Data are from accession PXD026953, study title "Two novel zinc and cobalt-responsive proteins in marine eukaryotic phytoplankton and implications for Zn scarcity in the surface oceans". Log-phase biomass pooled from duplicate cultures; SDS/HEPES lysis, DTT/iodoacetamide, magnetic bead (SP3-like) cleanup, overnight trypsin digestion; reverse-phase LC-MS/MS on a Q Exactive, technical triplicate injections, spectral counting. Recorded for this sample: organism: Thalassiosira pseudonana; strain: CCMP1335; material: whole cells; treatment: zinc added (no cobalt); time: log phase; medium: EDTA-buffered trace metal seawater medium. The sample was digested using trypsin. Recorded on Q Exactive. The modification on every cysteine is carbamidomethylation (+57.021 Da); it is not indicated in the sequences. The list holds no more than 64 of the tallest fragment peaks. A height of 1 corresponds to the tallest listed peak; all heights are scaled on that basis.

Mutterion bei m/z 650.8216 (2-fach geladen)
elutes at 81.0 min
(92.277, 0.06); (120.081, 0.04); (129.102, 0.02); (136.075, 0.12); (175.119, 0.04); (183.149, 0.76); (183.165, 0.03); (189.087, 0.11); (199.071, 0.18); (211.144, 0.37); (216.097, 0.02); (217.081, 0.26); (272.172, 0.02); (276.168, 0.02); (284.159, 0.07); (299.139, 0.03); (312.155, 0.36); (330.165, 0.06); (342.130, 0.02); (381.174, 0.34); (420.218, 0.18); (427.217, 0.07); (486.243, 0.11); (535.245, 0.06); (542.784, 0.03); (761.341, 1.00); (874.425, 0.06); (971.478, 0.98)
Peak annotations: 175.119 [y(1) +R], 276.168 [y(2) +T], 420.218 [y(4) +GS], 535.245 [y(5) +D], 761.341 [y(7) +PE], 381.174 [y(7)(2+)], 874.425 [y(8) +I], 971.478 [y(9) +P], 486.243 [y(9)(2+)], 542.784 [y(10)(2+) +I], 217.081 [b(2) +DT], 330.165 [b(3) +I], 427.217 [b(4) +P], 199.071 [b(2)-18], 312.155 [b(3)-18], 189.087 [a(2)], 183.149 [internal-IP-28], 211.144 [internal-IP], 342.130 [internal-PED]
Top candidate: DTIPIPEDGSTR
Assignment confidence: 99%
Mods: none
Molecular formula: C54H89N15O22
Monoisotopic mass: 1299.6307 Da
Precursor error: -1.5 ppm
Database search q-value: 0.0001